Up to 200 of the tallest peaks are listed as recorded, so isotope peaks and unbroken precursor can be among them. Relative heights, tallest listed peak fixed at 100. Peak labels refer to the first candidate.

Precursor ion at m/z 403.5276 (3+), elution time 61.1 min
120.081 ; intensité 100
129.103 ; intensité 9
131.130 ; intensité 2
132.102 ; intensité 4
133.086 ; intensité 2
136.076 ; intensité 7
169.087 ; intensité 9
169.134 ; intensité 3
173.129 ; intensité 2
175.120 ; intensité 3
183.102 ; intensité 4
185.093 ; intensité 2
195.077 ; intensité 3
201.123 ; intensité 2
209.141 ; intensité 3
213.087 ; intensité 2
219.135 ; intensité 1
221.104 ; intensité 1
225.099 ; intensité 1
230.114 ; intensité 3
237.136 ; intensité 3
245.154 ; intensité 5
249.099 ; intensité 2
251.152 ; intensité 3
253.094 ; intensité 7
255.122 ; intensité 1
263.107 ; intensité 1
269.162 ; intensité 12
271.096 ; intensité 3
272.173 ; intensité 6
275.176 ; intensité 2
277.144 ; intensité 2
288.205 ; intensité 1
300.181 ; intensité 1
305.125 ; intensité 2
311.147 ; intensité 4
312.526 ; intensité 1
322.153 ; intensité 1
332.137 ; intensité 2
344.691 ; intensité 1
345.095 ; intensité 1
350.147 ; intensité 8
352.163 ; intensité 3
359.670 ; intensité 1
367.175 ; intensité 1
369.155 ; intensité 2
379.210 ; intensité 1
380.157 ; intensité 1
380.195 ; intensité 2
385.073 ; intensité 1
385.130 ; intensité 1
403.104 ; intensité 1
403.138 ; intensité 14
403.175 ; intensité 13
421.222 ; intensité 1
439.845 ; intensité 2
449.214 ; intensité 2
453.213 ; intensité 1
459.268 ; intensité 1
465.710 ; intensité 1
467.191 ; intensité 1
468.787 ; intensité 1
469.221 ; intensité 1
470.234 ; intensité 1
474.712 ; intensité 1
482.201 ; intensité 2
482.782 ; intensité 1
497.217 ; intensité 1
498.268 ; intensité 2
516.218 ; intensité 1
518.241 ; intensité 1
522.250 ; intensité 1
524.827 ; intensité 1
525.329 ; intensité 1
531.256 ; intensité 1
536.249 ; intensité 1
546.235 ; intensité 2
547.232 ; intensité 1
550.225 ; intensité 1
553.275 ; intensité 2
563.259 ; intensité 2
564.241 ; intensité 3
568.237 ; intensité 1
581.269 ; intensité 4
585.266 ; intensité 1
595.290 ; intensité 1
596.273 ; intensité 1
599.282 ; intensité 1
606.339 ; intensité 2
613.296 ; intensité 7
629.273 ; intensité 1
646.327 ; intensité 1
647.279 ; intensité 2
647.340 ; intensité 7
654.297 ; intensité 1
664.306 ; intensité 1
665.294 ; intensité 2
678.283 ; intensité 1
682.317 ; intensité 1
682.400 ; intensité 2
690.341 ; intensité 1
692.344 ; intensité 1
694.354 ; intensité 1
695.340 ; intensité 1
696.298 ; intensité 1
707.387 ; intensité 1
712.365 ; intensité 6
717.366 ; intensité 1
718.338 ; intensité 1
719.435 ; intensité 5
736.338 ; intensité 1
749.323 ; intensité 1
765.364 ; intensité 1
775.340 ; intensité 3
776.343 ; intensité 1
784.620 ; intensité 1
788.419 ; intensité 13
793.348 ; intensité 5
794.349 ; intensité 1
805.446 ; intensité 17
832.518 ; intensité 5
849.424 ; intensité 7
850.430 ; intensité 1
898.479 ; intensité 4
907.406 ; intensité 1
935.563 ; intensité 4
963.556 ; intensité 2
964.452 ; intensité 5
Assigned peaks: 132.102 [y1 +L], 269.162 [y2 +H], 498.268 [y4 +TQ], 613.296 [y5 +D], 712.365 [y6 +V], 849.424 [y7 +H], 964.452 [y8 +D], 322.153 [y8³⁺], 531.256 [y9²⁺ +P], 497.217 [b4], 251.152 [y2-H2O], 379.210 [y3-H2O], 380.195 [y3-NH3], 595.290 [y5-H2O], 694.354 [y6-H2O], 695.340 [y6-NH3], 522.250 [y9-H2O²⁺], 469.221 [a4], 350.147 [internal PDH], 352.163 [internal DHV], 367.175 [internal TQH], 449.214 [internal PDHV], 453.213 [internal HVDT], 467.191 [internal DHVD], 482.201 [internal DTQH], 564.241 [internal PDHVD], 665.294 [internal PDHVDT], 120.081 [imm. F], 850.430 [y7 M+1]
Proposed peptides:
1) FPDHVDTQHL [99%]
Calculated mass: 1207.5622 Da
Bond coverage: 8 of 9
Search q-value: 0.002
Source protein: Tetratricopeptide repeat protein 8 (TTC8, Q8TAM2)
Protein positions: 521-530
Organism: Homo sapiens

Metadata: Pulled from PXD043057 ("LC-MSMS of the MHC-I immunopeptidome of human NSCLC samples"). Derived from Homo sapiens. Sample details: material: lung tumor tissue; clinical group: non-small cell lung carcinoma; extract: MHC class I immunoprecipitation (W6/32), eluted peptides. Data were acquired on peptides that had not been treated with a protease. Mass spectrometer: orbitrap.